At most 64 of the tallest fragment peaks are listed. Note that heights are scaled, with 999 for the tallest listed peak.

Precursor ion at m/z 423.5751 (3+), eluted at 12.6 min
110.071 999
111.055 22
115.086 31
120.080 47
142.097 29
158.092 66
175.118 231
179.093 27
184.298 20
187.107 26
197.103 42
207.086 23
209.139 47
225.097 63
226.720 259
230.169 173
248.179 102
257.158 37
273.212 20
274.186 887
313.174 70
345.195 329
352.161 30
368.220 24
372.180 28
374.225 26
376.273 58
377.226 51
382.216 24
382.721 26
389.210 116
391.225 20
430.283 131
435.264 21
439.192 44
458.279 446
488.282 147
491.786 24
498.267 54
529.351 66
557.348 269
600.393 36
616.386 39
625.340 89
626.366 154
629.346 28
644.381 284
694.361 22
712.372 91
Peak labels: 175.118 is y1 +R | 274.186 is y2 +V | 389.210 is y3 +D | 488.282 is y4 +V | 625.340 is y5 +H | 313.174 is y5²⁺ | 712.372 is y6 +S | 345.195 is b1 +[TMT6plex]-D | 458.279 is b2 +L | 557.348 is b3 +V | 644.381 is b4 +S | 391.225 is b5²⁺ +H | 498.267 is b7²⁺ +VD | 158.092 is y1-NH3 | 257.158 is y2-NH3 | 694.361 is y6-H2O | 626.366 is b4-H2O | 382.216 is b5-H2O²⁺ | 430.283 is a2 | 529.351 is a3 | 616.386 is a4 | 187.107 is internal-VS | 197.103 is internal-SH-CO | 207.086 is internal-SH-H2O | 225.097 is internal-SH | 352.161 is internal-HVD | 439.192 is internal-SHVD | 110.071 is Imm-H | 230.169 is cleaved tag
Proposed peptide: [TMT6plex]-DLVSHVDVR - confident, 99%
Modifications: a TMT 6/10/11-plex tag on the N-terminus; Chemical formula: C52[13C]4H94N15[15N]O17; Monoisotopic mass: 1267.7087 Da; Mass error: -4.1 ppm; Share of listed intensity explained: 84%

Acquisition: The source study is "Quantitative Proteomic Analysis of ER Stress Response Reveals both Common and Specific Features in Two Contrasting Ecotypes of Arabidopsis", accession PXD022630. The sample material stems from Arabidopsis thaliana. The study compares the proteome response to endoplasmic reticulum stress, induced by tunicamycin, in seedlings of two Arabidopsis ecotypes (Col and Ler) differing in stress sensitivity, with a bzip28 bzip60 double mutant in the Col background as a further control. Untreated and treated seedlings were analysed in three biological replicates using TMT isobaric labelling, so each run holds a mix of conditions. The sample: material: whole seedlings. Digestion was done with trypsin. Fragmentation: HCD; instrument: Q Exactive.